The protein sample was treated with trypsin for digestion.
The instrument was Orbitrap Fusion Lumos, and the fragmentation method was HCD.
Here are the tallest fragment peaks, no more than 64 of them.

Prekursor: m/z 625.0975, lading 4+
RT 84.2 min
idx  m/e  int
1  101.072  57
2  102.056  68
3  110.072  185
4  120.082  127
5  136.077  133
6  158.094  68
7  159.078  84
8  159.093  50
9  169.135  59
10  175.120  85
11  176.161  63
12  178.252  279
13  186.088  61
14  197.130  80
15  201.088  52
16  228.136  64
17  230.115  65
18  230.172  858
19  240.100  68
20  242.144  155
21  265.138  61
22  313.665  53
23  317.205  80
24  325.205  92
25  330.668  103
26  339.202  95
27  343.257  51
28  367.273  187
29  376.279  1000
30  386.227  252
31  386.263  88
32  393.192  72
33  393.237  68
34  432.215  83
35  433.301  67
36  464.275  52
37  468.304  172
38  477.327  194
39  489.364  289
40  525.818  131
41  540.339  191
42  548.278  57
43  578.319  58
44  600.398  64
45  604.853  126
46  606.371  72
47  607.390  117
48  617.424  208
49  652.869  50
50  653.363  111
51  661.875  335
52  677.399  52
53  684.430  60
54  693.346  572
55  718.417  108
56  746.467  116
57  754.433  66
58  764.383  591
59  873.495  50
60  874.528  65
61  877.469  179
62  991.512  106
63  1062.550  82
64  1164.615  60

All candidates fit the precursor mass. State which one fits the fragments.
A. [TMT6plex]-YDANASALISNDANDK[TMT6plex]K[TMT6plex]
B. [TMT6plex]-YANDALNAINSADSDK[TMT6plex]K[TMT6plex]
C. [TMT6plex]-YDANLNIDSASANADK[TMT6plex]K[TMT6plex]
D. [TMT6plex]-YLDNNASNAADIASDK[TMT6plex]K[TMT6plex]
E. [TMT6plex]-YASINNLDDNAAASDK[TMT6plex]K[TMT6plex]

Option B. Matching b and y ions: 5 for A, 15 for B, 4 for C, 4 for D and 5 for E.

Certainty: 0.99
Interpreted peaks:
136.077: imm Y
158.094: internal AN-CO
159.078: internal SA
186.088: internal AN
228.136: internal LN
230.172: tag ion
367.273: y2++
376.279: y1
393.237: b1
464.275: b2
468.304: y4++
525.818: y5++
578.319: b3
604.853: y7++
652.869: y8-H2O++
653.363: y8-NH3++
661.875: y8++
693.346: b4
718.417: y9++
764.383: b5
877.469: b6
991.512: b7
1062.550: b8